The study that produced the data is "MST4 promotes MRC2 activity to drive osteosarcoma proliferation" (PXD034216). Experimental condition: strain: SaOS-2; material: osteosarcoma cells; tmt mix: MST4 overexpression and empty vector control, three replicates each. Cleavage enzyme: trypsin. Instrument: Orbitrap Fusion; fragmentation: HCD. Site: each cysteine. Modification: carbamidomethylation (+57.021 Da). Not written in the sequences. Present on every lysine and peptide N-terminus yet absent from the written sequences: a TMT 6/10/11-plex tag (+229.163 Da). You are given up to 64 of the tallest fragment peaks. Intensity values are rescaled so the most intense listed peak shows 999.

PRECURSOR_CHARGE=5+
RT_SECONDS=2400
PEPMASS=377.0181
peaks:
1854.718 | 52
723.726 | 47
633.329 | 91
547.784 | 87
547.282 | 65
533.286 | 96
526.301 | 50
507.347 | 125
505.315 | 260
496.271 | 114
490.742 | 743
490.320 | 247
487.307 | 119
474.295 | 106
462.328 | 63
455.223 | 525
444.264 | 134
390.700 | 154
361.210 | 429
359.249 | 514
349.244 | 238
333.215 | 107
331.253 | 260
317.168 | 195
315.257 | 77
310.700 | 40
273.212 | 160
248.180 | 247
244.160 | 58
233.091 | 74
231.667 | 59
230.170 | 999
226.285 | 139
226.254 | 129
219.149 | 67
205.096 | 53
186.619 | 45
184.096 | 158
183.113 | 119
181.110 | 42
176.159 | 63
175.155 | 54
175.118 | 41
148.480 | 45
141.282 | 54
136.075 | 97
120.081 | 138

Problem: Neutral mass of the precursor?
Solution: A neutral mass of 1880.054 Da follows from (m/z − 1.00728) × 5.

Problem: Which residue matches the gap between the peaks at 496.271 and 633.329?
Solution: The interval measures 137.058 and matches histidine (H), residue mass 137.059.

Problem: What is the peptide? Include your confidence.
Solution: EHHFEAIALVEK
Posterior probability: 99%
Runners-up: n/a

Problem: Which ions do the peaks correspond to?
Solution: {"y2": 505.315, "b2": 496.271, "b3": 633.329, "b3++": 317.168, "b4++": 390.700, "b5++": 455.223, "b6++": 490.742, "b7++": 547.282, "y1-NH3": 359.249, "y2-H2O": 487.307, "F immonium": 120.081, "intact tag": 230.170, "b7++ isotope": 547.784}

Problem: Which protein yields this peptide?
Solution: Aflatoxin B1 aldehyde reductase member 2 (AKR7A2, O43488), residues 267 to 278.

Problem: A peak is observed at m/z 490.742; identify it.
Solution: That's b6++ at m/z 490.742, in other words the first 6 residues (EHHFEA), charge 2+.

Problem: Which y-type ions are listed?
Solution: y2.

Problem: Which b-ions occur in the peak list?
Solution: b2, b3, b4, b5, b6 and b7.